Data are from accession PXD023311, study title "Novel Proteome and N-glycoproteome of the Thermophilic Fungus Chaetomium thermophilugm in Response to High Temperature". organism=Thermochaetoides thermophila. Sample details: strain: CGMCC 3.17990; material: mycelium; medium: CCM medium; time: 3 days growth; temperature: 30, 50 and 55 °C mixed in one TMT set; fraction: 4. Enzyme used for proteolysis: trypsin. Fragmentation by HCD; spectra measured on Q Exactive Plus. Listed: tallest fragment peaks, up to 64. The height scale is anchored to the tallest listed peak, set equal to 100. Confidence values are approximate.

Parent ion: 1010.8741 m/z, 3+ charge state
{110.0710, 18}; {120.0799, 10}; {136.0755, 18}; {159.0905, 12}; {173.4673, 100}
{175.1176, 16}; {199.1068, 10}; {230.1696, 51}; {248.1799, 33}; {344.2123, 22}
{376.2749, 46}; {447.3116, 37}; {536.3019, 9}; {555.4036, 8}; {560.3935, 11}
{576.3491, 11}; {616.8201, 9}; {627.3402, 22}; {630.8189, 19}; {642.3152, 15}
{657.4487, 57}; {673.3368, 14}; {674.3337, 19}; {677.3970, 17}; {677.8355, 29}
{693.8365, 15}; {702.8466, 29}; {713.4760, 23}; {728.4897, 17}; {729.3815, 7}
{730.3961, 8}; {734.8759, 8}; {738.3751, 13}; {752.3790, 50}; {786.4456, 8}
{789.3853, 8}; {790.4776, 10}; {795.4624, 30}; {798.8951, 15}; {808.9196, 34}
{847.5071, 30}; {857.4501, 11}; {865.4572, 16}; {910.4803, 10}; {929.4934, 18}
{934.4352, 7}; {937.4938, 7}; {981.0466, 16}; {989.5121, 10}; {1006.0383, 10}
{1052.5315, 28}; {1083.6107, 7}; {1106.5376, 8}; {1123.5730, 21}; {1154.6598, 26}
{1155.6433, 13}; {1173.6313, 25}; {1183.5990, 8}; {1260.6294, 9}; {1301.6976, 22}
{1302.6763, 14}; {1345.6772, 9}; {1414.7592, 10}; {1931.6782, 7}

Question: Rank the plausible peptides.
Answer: (+229.16)-NPWPNVDAHSGVLLQYYGLTEAK(+229.16)
Confidence in the match: high, 99%

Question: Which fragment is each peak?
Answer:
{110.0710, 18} [immonium H]; {120.0799, 10} [?]; {136.0755, 18} [immonium Y]; {159.0905, 12} [immonium W]; {173.4673, 100} [?]
{175.1176, 16} [?]; {199.1068, 10} [?]; {230.1696, 51} [whole tag]; {248.1799, 33} [?]; {344.2123, 22} [b1]
{376.2749, 46} [y1]; {447.3116, 37} [y2]; {536.3019, 9} [?]; {555.4036, 8} [?]; {560.3935, 11} [?]
{576.3491, 11} [y3]; {616.8201, 9} [?]; {627.3402, 22} [b3]; {630.8189, 19} [b9^2]; {642.3152, 15} [?]
{657.4487, 57} [?]; {673.3368, 14} [?]; {674.3337, 19} [b10^2]; {677.3970, 17} [y4]; {677.8355, 29} [?]
{693.8365, 15} [b11-H2O^2]; {702.8466, 29} [b11^2]; {713.4760, 23} [?]; {728.4897, 17} [?]; {729.3815, 7} [?]
{730.3961, 8} [?]; {734.8759, 8} [?]; {738.3751, 13} [?]; {752.3790, 50} [b12^2]; {786.4456, 8} [?]
{789.3853, 8} [?]; {790.4776, 10} [y5]; {795.4624, 30} [?]; {798.8951, 15} [?]; {808.9196, 34} [b13^2]
{847.5071, 30} [y6]; {857.4501, 11} [?]; {865.4572, 16} [b14^2]; {910.4803, 10} [?]; {929.4934, 18} [b15^2]
{934.4352, 7} [?]; {937.4938, 7} [?]; {981.0466, 16} [y16-H2O^2]; {989.5121, 10} [?]; {1006.0383, 10} [?]
{1052.5315, 28} [b7]; {1083.6107, 7} [?]; {1106.5376, 8} [b8-NH3]; {1123.5730, 21} [b8]; {1154.6598, 26} [?]
{1155.6433, 13} [?]; {1173.6313, 25} [y8]; {1183.5990, 8} [?]; {1260.6294, 9} [b9]; {1301.6976, 22} [y9]
{1302.6763, 14} [?]; {1345.6772, 9} [?]; {1414.7592, 10} [y10]; {1931.6782, 7} [?]

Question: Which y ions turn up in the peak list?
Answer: y1, y2, y3, y4, y5, y6, y8, y9 and y10.